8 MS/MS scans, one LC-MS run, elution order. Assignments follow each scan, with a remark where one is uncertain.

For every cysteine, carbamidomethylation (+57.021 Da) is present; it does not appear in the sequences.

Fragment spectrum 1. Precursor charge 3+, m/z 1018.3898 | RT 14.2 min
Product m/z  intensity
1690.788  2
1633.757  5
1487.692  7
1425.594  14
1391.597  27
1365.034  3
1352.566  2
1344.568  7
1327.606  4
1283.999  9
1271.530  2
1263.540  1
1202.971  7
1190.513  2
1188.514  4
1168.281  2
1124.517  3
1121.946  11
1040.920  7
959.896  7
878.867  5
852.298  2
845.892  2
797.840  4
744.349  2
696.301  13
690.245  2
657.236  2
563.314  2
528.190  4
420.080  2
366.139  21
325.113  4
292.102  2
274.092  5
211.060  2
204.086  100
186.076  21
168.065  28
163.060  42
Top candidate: none found

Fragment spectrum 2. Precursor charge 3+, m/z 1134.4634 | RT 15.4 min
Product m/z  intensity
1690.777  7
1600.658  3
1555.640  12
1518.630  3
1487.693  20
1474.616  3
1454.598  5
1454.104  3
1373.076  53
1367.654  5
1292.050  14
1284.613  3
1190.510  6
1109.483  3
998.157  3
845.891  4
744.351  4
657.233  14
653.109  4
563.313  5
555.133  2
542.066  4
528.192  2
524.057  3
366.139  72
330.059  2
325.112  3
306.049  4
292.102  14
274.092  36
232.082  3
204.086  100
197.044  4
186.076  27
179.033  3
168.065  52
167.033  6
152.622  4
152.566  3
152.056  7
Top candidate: unassigned

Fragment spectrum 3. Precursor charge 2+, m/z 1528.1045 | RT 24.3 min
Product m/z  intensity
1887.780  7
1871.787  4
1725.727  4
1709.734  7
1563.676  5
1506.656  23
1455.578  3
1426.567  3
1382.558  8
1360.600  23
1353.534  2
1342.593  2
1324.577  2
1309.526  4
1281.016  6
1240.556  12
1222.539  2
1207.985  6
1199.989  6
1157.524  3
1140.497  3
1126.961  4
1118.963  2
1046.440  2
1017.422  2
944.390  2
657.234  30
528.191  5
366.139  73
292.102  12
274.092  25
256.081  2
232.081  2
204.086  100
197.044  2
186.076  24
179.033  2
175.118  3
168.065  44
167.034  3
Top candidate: unknown

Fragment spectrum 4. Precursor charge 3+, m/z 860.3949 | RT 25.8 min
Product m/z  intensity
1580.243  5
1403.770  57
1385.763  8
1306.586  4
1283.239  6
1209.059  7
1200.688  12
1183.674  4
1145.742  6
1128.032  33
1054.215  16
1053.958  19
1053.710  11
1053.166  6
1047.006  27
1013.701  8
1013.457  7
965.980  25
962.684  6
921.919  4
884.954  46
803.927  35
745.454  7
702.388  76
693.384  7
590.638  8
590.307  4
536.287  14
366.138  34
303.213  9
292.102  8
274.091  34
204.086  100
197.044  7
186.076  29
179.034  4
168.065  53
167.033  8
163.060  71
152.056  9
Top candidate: EVNITIIDRK carrying about 1378 Da of N-glycan of unsettled composition (0.90)
Peak assignments: 168.065 HexNAc-2H2O oxonium | 186.076 HexNAc-H2O oxonium | 204.086 HexNAc oxonium | 303.213 y2+ | 366.138 HexHexNAc oxonium | 536.287 Y2+++ | 590.307 Y3+++ | 590.638 Y3+++ isotope | 702.388 Y1++ | 745.454 y6+ | 803.927 Y2++ | 884.954 Y3++ | 965.980 Y4++ | 1047.006 Y5++ | 1200.688 Y0+ | 1403.770 Y1+

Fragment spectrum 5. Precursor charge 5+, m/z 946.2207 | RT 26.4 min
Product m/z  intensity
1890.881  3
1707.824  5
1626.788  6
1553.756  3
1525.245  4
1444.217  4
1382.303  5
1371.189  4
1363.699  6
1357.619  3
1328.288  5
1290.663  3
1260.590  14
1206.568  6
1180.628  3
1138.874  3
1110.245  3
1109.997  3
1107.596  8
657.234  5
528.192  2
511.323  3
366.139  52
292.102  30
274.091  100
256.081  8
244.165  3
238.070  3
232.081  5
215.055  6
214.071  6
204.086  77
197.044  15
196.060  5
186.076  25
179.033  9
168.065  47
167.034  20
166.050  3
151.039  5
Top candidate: no confident match

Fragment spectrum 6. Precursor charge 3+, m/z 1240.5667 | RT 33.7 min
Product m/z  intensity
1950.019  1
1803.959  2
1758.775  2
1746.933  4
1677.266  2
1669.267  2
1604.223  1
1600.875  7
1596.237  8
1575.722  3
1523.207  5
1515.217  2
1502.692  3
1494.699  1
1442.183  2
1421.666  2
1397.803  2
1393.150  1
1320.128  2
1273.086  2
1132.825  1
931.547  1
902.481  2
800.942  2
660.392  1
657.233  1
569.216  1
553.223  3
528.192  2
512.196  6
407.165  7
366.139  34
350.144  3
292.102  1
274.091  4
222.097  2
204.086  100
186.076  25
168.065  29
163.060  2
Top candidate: no reliable match

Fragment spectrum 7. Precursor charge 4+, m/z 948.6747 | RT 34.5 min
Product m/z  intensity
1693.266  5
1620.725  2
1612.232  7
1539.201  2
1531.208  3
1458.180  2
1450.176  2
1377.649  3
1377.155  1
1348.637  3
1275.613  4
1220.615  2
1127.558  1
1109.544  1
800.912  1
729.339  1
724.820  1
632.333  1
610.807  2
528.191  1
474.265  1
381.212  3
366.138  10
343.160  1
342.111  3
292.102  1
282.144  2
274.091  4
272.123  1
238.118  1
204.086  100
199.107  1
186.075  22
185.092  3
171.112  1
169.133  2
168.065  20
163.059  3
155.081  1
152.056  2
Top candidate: unknown

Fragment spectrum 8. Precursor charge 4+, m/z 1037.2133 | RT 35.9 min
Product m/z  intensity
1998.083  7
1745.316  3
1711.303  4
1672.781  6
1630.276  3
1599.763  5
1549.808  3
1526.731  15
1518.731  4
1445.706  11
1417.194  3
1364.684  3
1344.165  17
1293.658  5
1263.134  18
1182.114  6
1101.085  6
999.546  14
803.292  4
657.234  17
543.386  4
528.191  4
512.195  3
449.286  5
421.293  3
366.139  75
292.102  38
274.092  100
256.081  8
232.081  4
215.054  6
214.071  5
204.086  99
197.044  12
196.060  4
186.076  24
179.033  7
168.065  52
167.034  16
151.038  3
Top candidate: not identified

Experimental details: Proteins were cut into peptides with trypsin. Fragment ions were generated by HCD.